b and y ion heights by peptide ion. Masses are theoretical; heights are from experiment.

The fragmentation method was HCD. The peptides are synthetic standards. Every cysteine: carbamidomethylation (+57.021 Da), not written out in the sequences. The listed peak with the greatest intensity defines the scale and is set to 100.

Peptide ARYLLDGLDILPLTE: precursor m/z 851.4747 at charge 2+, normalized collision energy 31
148.060(7) y1
228.146(1) b2
249.108(66) y2
362.192(5) y3
391.209(1) b3
395.216(1) b7^2
451.758(2) b8^2
459.245(100) y4
504.293(2) b4
509.272(9) b9^2
565.814(4) b10^2
572.329(9) y5
617.377(3) b5
622.356(1) b11^2
670.882(3) b12^2
732.404(16) b6
777.948(1) b14^2
789.425(1) b7
902.509(3) b8
1017.536(28) b9
1130.620(22) b10
1243.704(68) b11
1340.757(1) b12
1453.841(5) b13
1554.889(1) b14

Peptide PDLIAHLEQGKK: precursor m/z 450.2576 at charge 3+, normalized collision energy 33
147.113(58) y1
213.087(95) b2
275.208(12) y2
324.179(40) b6^2
326.171(45) b3
332.229(18) y3
351.711(5) y6^2
380.721(4) b7^2
420.240(60) y7^2
439.255(16) b4
445.243(9) b8^2
455.759(63) y8^2
460.288(29) y4
509.272(3) b9^2
510.292(25) b5
512.301(44) y9^2
537.783(2) b10^2
568.843(45) y10^2
589.330(53) y5
601.830(3) b11^2
626.356(100) y11^2
647.351(26) b6
702.414(90) y6
760.435(6) b7
839.473(50) y7
889.478(6) b8
910.510(71) y8
1017.536(4) b9
1023.595(15) y9
1074.558(3) b10

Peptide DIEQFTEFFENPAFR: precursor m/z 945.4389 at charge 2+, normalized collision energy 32
175.119(31) y1
229.118(55) b2
358.161(41) b3
486.219(28) b4
490.277(70) y4
604.320(78) y5
633.288(26) b5
733.363(59) y6
880.431(94) y7
1027.500(100) y8
1156.542(51) y9
1257.590(95) y10
1404.658(69) y11

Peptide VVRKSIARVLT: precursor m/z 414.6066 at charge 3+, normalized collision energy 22
120.066(28) y1
199.144(3) b2
233.150(2) y2
242.174(5) b4^2
285.690(9) b5^2
336.724(4) y6^2
342.232(16) b6^2
355.245(1) b3
377.750(2) b7^2
380.240(2) y7^2
455.801(5) b8^2
483.340(19) b4
488.319(7) y4
505.335(11) b9^2
522.338(27) y9^2
559.356(49) y5
561.877(100) b10^2
570.372(5) b5
571.872(48) y10^2
672.440(9) y6
759.472(6) y7

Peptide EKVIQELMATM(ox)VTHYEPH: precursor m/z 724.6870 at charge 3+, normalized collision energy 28
156.077(40) y1
253.130(100) y2
258.145(25) b2
341.651(6) y5^2
357.213(55) b3
382.172(7) y3
392.175(7) y6^2
441.709(3) y7^2
470.297(9) b4
515.227(5) y8^2
545.235(13) y4
565.750(9) y9^2
598.356(4) b5
601.269(8) y10^2
645.825(2) b11^2
666.789(17) y11^2
682.294(17) y5
723.331(17) y12^2
727.398(7) b6
783.342(21) y6
787.853(15) y13^2
840.483(6) b7
851.882(21) y14^2
882.410(12) y7
908.424(27) y15^2
957.958(15) y16^2
960.466(12) b16^2
971.523(6) b8
1008.992(4) b17^2
1029.446(6) y8
1042.560(4) b9
1130.494(10) y9
1201.531(10) y10
1332.571(7) y11
1445.655(2) y12

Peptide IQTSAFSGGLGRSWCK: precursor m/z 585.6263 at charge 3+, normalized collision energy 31
147.113(19) y1
242.150(31) b2
307.143(7) y2
343.198(4) b3
501.267(4) b5
510.756(6) y9^2
554.272(21) y10^2
627.806(21) y11^2
663.325(18) y12^2
706.841(31) y13^2
736.356(4) y5
757.364(100) y14^2
793.377(7) y6
821.394(16) y15^2
1107.536(15) y10

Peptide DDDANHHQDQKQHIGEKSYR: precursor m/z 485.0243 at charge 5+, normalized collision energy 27
231.061(100) b2
338.182(26) y2
346.088(33) b3
370.190(37) y6^2
425.214(57) y3
426.732(72) y7^2
458.581(53) y11^3
495.262(44) y8^2
524.689(42) b9^2
668.996(45) y16^3
739.373(45) y6

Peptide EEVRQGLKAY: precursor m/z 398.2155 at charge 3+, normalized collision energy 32
182.081(100) y1
253.118(47) y2
259.092(4) b2
381.213(31) y3
418.243(43) y7^2
467.777(21) y8^2
470.764(3) b8^2
494.297(7) y4
514.262(33) b4
532.298(5) y9^2
551.319(9) y5

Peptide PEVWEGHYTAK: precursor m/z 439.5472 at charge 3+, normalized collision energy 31
147.113(60) y1
218.150(23) y2
227.103(100) b2
310.164(23) y5^2
319.198(29) y3
326.171(26) b3
338.674(27) y6^2
403.196(5) y7^2
418.190(23) b7^2
482.261(47) y4
496.235(55) y8^2
499.722(9) b8^2
545.769(38) y9^2
550.246(11) b9^2
585.764(8) b10^2
610.291(17) y10^2
619.320(20) y5
641.293(10) b5
676.341(54) y6
698.314(6) b6
805.384(61) y7
835.373(6) b7
991.463(38) y8